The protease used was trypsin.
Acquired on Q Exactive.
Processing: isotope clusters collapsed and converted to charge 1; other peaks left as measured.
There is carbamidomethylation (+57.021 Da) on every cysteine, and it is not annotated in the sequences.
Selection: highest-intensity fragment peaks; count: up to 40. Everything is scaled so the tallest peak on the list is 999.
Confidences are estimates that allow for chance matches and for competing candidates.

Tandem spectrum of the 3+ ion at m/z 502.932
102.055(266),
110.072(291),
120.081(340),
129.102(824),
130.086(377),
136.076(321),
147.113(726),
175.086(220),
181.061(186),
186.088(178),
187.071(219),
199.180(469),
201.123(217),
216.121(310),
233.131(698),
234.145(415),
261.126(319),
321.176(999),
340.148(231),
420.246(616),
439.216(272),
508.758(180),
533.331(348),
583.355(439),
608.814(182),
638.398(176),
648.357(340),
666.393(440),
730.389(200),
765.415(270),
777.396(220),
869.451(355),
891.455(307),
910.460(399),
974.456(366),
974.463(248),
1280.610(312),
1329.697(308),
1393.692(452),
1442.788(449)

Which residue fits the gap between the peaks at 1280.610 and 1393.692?
Here the gap is 113.082, a match for leucine or isoleucine (L/I) with its residue mass of 113.084.

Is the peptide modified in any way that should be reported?
Modified: yes (oxidation on M6).

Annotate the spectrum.
147.113 -> y(1) +K | 234.145 -> y(2) +S | 321.176 -> y(3) +S | 420.246 -> y(4) +V | 533.331 -> y(5) +L | 648.357 -> y(6) +D | 777.396 -> y(7) +E | 1280.610 -> y(11) | 1393.692 -> y(12) +L | 583.355 -> b(5) | 730.389 -> b(6) +M[Oxidation] | 974.463 -> b(8) +ED | 129.102 -> y(1)-18 | 130.086 -> y(1)-17 | 1329.697 -> y(12)-64 | 666.393 -> b(6)-64 | 910.460 -> b(8)-64 | 199.180 -> a(2) | 102.055 -> immonium E

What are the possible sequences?
LLRAEM[Oxidation]EDLVSSK (prob. 99%)

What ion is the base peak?
mz=321.176; ion=y(3); description=the last 3 residues (SSK), charge 1+

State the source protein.
Myosin-9 isoform X1 (myh9b, A0AC58J082), residues 1504 to 1516.

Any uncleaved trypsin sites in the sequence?
It contains 1, located after R3.

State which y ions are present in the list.
y1, y2, y3, y4, y5, y6, y7, y11 and y12.